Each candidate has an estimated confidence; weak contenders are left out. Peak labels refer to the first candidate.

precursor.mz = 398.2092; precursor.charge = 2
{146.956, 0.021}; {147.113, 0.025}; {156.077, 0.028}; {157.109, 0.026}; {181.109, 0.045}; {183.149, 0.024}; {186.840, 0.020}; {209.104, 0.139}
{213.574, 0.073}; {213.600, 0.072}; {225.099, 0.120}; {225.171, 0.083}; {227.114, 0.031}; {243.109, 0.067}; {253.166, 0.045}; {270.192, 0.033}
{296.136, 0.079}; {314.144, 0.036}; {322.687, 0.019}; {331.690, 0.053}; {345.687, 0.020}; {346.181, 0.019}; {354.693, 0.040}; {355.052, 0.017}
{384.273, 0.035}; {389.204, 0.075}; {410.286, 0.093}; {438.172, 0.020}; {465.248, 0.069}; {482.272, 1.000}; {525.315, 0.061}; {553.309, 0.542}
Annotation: 243.11 = y2; 314.14 = y3; 270.19 = b2; 482.27 = b4; 553.31 = b5; 345.69 = b6^2; 225.10 = y2-H2O; 296.14 = y3-H2O; 253.17 = b2-NH3; 465.25 = b4-NH3; 525.32 = a5; 389.20 = precursor-H2O^2; 181.11 = internal AH-CO; 209.10 = internal AH
Candidate peptides:
#1 RLPDAHS | highly likely, 90%
Elemental formula: C33H54N12O11; Monoisotopic mass: 794.4035 Da; Share of listed intensity explained: 77%; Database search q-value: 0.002; Organism: Homo sapiens; Measured neutral mass: 794.404 Da; Residues the ladder does not order: R1-L2, P3-D4

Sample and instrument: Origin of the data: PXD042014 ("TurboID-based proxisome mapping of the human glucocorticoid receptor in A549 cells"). Organism(s): Homo sapiens. Experimental condition: strain: A549; material: cells; extract: streptavidin pull-down of biotinylated proteins. The peptides come from proteins digested with trypsin. Fragmentation: HCD; instrument: Q Exactive HF.